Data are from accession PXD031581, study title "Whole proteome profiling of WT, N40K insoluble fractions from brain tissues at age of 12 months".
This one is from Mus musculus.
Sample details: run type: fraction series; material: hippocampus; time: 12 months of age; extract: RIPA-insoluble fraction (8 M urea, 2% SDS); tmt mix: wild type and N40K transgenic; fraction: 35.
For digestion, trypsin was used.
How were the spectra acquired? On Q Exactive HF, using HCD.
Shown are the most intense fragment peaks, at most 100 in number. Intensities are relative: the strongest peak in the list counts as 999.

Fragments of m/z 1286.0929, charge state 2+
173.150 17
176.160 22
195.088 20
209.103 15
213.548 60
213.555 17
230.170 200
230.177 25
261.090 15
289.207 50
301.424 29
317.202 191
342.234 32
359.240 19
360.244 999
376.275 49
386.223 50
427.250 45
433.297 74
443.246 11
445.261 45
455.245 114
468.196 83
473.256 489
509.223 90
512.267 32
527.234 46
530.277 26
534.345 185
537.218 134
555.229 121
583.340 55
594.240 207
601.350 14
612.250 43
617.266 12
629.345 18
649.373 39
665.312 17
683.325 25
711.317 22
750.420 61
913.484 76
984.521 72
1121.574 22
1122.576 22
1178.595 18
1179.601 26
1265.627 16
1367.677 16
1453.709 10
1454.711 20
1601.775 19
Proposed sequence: (tmt)-SC(triox)SGVMEFSTSGHAYTDTGK(tmt) - fairly high
Monoisotopic mass: 2570.1671 Da
Precursor mass error: +1.6 ppm
Backbone bonds with an ion: 16 of 19
Protein match: Non-selective voltage-gated ion channel VDAC3 (Vdac3, Q5EBQ0)
Organism: Mus musculus
Marked peaks: 230.170 [intact tag]; 289.207 [a1+]; 317.202 [b1+]; 376.275 [y1+]; 433.297 [y2+]; 468.196 [b2+]; 527.234 [a3+]; 534.345 [y3+]; 537.218 [b3-H2O+]; 555.229 [b3+]; 594.240 [b4-H2O+]; 612.250 [b4+]; 649.373 [y4+]; 683.325 [a5+]; 711.317 [b5+]; 750.420 [y5+]; 913.484 [y6+]; 984.521 [y7+]; 1121.574 [y8+]; 1122.576 [y8+ M+1]; 1178.595 [y9+]; 1179.601 [y9+ M+1]; 1265.627 [y10+]; 1453.709 [y12+]